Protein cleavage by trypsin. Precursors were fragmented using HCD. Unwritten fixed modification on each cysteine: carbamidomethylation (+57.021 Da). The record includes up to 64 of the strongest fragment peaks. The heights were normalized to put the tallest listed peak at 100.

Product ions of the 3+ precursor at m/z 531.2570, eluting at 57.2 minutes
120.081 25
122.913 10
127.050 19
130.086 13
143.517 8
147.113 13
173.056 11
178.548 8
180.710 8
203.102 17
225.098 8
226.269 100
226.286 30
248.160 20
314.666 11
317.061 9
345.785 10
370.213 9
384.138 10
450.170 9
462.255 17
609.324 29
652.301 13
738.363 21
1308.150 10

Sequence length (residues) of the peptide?
Its length is 15 residues.

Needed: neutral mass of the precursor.
Take the m/z, subtract 1.00728, multiply what remains by 3, and you get 1590.749 Da.

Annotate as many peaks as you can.
y1	147.113
y2	248.160
y4	462.255
y5	609.324
y6	738.363
b2	173.056
b7	652.301
y1-NH3	130.086
b5-H2O	450.170
imm. F	120.081

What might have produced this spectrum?
GDASHLATTEFDVTK (confidence 99%)

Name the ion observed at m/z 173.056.
The ion b2 gives the peak at m/z 173.056; it corresponds to the first 2 residues (GD), charge 1+.